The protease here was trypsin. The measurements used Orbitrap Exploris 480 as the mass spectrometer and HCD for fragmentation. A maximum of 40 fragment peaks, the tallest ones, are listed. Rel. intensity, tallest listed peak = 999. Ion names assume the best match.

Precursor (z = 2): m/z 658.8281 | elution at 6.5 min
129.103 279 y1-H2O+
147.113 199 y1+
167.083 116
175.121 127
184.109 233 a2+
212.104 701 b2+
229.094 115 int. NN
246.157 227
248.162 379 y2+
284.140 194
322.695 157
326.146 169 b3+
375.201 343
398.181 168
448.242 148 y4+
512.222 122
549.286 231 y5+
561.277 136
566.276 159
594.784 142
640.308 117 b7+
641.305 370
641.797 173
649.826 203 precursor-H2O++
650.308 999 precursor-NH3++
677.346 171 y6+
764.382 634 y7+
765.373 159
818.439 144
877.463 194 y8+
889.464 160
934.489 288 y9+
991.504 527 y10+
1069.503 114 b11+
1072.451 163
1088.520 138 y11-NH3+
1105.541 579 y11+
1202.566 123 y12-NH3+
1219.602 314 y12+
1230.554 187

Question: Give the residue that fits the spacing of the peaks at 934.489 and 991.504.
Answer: That is a gap of 57.015, so it matches glycine (G) (residue mass 57.021).

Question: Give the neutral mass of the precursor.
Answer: It is 1315.642 Da, since (m/z − 1.00728) × 2 gives that value.

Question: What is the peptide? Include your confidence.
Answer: PNNGGLSQTAETK
Confidence in the match: firm

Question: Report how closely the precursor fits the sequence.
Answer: Error in ppm: +3.7 (calculated m/z 658.8257).

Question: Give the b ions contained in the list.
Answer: b2, b3, b7 and b11.

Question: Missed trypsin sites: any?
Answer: Missed cleavages: none.

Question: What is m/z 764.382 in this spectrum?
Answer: Identity of m/z 764.382: y7+ - the last 7 residues (SQTAETK), charge 1+.